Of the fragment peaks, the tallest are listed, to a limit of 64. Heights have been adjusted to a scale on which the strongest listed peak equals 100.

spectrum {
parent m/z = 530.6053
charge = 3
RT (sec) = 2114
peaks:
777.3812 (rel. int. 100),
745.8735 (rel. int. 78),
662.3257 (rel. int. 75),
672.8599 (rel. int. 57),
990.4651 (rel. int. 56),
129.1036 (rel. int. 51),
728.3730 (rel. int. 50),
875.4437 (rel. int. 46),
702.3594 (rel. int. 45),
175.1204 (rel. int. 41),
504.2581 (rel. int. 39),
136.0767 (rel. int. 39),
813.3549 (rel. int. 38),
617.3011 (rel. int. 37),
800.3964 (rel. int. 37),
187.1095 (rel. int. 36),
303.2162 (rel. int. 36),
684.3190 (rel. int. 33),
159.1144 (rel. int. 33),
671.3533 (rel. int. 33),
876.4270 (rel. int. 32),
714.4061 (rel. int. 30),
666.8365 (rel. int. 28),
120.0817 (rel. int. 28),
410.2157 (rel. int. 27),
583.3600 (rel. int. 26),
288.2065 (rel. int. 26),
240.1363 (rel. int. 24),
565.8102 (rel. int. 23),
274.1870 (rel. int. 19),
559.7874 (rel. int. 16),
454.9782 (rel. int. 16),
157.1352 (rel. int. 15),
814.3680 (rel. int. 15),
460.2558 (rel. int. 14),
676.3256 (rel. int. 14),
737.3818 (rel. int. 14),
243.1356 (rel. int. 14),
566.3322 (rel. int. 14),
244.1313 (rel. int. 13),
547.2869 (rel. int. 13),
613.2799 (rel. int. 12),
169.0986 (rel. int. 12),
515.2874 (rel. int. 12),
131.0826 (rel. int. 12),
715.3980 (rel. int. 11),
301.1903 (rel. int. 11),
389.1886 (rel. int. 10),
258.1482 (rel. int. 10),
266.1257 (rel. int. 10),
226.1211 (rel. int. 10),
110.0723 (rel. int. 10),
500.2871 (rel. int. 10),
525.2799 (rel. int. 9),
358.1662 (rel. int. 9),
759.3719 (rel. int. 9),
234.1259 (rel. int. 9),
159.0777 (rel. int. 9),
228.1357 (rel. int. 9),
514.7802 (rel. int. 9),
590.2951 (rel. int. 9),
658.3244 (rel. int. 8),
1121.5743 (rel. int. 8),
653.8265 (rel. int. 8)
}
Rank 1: VSAVDKDFGPNGEVR, confident
Modifications: none; Formula: C68H108N20O24; Mass error: +6.0 ppm; Matched intensity: 38%; Bond coverage: 12 of 14; From protein: Protocadherin Fat 4 (FAT4, Q6V0I7); Residues: 1122-1136; Taxon: Homo sapiens; Order not fixed by the main ion series: P10-N11, G12-E13
Ions assigned: immonium F at 120.0817 | a(2)+ at 159.1144 | b(2)-H2O+ at 169.0986 | y(1)+ at 175.1204 | b(2)+ at 187.1095 | b(3)-H2O+ at 240.1363 | b(3)+ at 258.1482 | y(2)+ at 274.1870 | y(4)+ at 460.2558 | y(10)++ at 559.7874 | y(11)++ at 617.3011 | y(12)-NH3++ at 658.3244 | y(12)++ at 666.8365 | y(6)+ at 671.3533 | y(13)++ at 702.3594 | y(7)+ at 728.3730 | y(14)++ at 745.8735 | y(8)+ at 875.4437 | y(9)+ at 990.4651

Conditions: This one is from Homo sapiens. Protein cleavage by trypsin. The fragments were produced by HCD.